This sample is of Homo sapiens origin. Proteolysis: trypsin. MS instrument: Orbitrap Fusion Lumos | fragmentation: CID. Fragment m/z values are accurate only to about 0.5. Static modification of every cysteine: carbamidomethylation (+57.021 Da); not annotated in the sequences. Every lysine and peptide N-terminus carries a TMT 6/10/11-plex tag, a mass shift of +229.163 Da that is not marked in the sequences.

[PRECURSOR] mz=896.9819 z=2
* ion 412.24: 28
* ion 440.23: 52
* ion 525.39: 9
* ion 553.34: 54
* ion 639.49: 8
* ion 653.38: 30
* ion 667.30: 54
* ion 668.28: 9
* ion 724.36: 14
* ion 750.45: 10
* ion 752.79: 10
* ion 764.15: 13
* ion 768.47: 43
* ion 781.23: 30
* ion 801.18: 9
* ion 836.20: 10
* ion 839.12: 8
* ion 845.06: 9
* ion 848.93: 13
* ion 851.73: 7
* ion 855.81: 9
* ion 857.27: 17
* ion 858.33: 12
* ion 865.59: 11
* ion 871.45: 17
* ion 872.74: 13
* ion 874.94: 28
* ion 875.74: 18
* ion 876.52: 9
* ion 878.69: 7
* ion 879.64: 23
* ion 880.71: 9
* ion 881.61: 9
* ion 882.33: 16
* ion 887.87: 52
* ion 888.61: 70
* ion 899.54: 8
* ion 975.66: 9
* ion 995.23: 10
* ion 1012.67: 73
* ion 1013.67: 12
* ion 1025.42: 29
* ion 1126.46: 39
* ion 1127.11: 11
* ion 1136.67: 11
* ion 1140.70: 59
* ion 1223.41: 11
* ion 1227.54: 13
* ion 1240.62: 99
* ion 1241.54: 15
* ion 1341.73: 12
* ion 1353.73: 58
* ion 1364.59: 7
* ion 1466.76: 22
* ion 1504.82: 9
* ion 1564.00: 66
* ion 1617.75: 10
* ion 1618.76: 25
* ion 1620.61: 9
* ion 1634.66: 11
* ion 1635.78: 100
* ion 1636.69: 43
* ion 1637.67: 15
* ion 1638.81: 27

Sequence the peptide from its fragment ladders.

The precursor m/z of 896.9819 at charge 2+ translates to a neutral mass of 1791.949 Da.

From the C-terminus, the y series, with water plus one proton (19.018) as its origin:
y? 653.38: +634.36 = an unassigned stretch
y? 781.23: +127.85 = Q
y? 1025.42: +244.19 = a gap that may be D + E, or F + P, or L/I + M, or M(+15.99) + P (this step gives no order)
y? 1126.46: +101.04 = T
y? 1240.62: +114.16 = N
y? 1353.73: +113.11 = L/I
y? 1466.76: +113.03 = L/I
Beyond the last y ion, up to the whole peptide (MH+): 326.20 = P with the terminal +229.16

b series (read from the N-terminus; start 1.007, a proton):
b2 440.23: +439.22 = a gap that may be L/I + P, after taking off the terminal +229.16 (this step gives no order)
b3 553.34: +113.11 = L/I
b4 667.30: +113.96 = N
b5 768.47: +101.17 = T
b6 899.54: +131.07 = M
b7 1012.67: +113.13 = L/I
b8 1140.70: +128.03 = Q
b9 1227.54: +86.84 = S
b10 1341.73: +114.19 = N
b11 1504.82: +163.09 = Y
b12 1618.76: +113.94 = N
From the final b ion to the whole peptide (MH+ minus water): 156.19 = R

Spectrum assigned to PLLNTMIQSNYNR (calc. 1791.950 Da). The masses do not tell L from I, so that choice is not read from the ladders.

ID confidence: 0.99
Peak annotations: 1240.62: y10, 1012.67: b7, 1140.70: b8, 1353.73: y11, 553.34: b3, 667.30: b4, 887.87: parent-H2O 2+, 440.23: b2, 768.47: b5, 1126.46: y9, 653.38: y5, 781.23: y6, 1025.42: y8, 412.24: a2, 1618.76: b12, 1466.76: y12, 882.33: b6-NH3, 1241.54: y10 iso1, 1227.54: b9, 1341.73: b10, 1013.67: b7 iso1, 750.45: b5-H2O, 1504.82: b11, 525.39: a3, 668.28: b4 iso1, 881.61: b6-H2O, 899.54: b6, 639.49: a4